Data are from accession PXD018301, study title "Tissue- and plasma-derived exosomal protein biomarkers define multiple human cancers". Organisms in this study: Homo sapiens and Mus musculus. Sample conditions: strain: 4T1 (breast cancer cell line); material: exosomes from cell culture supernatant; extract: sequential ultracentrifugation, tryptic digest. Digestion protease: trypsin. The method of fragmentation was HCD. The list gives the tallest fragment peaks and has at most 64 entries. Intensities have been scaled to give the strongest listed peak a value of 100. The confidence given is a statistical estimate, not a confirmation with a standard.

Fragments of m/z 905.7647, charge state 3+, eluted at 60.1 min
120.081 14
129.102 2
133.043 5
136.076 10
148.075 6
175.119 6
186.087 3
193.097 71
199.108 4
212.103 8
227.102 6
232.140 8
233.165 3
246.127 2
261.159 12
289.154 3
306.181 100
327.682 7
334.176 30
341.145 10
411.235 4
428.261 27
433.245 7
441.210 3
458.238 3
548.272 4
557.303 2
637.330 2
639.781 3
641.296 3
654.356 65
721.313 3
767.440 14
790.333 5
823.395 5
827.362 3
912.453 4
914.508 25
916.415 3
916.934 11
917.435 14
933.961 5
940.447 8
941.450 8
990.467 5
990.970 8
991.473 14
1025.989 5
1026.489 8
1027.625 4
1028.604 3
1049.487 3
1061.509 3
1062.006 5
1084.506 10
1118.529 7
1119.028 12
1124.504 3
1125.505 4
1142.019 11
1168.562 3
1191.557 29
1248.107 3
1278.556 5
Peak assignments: y1 +R at 175.119 | y2 +G at 232.140 | y4 +PV at 428.261 | y5 +E at 557.303 | y6 +P at 654.356 | y6²⁺ at 327.682 | y7 +L at 767.440 | y8 +F at 914.508 | y16²⁺ at 933.961 | y17²⁺ +D at 991.473 | y19²⁺ +AD at 1084.506 | y20²⁺ +D at 1142.019 | y21²⁺ +V at 1191.557 | b2 +(cam)-YI at 334.176 | b3 +V at 433.245 | b4 +D at 548.272 | b11 at 1278.556 | b11²⁺ at 639.781 | b12²⁺ +Y at 721.313 | y4-NH3 at 411.235 | y6-NH3 at 637.330 | a1 at 193.097 | a2 at 306.181 | PE-CO internal at 199.108 | PE internal at 227.102 | IF-CO internal at 233.165 | IF internal at 261.159 | F immonium at 120.081 | C(cam) immonium at 133.043 | Y immonium at 136.076
Suggested sequence: (cam)-YIVDADDRSGEYSC(cam)IFLPEPVGR (0.65); alternatively another sequence or form (0.35)